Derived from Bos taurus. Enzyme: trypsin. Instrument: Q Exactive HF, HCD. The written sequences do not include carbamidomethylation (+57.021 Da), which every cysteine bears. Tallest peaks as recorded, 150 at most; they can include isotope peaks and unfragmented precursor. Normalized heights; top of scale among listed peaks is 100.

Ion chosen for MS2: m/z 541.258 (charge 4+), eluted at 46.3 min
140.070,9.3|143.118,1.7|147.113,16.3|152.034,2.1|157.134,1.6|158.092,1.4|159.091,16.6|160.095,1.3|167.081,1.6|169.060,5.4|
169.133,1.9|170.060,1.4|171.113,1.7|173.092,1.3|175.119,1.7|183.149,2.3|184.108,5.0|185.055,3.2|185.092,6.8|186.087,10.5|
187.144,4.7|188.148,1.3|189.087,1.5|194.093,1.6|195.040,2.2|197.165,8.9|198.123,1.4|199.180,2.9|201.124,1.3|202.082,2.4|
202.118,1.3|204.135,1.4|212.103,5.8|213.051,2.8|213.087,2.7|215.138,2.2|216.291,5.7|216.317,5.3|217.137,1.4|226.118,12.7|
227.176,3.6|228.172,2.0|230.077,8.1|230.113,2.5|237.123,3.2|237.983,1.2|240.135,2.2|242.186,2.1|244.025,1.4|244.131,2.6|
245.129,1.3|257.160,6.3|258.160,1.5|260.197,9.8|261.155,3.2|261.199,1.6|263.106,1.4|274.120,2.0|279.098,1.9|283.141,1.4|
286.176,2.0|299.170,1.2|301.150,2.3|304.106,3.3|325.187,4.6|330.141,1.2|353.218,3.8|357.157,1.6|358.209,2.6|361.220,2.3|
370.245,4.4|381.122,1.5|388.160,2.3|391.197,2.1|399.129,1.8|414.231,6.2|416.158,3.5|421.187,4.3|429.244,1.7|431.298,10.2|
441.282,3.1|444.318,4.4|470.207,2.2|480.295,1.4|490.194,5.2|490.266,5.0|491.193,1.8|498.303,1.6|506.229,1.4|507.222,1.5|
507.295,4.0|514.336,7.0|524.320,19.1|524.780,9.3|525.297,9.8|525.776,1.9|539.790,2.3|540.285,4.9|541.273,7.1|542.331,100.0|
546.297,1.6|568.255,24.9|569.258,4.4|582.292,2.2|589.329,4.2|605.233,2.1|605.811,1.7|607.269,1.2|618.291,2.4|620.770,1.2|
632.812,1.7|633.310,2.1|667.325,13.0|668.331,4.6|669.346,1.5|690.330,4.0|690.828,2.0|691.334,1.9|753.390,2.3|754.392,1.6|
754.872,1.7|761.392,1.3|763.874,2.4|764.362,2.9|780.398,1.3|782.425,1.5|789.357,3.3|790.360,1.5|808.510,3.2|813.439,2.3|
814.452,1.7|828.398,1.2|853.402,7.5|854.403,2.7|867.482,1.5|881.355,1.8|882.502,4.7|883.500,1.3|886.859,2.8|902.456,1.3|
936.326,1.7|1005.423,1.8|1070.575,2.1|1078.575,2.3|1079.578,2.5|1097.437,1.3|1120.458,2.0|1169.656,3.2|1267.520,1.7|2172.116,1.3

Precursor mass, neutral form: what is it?
Taking the proton mass 1.00728 off the m/z and then multiplying by 4 gives 2161.003 Da.

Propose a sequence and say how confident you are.
1. QTYDKFDTN(deam)MRSDDALLK: 0.98

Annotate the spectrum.
147.11 y1
260.20 y2
524.78 y9++
212.10 b2-H2O
490.19 b4-H2O
187.14 y3++
444.32 y4
690.33 y12++
886.86 b15-NH3++
213.09 b2-NH3
230.11 b2
618.29 b5-H2O
582.29 y10++
242.19 y2-H2O
633.31 y11++ isotope
690.83 y12++ isotope
691.33 y12++ 2nd isotope
632.81 y11++
261.20 y2 isotope
202.12 a2
1097.44 b9-NH3

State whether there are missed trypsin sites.
Yes: after K5 and R11 (2 in all).

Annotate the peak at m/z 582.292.
Ion: y10++. m/z: 582.292. Corresponds to the last 10 residues (NMRSDDALLK), charge 2+.

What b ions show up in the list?
b2.

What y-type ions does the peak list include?
y1, y2, y3, y4, y9, y10, y11 and y12.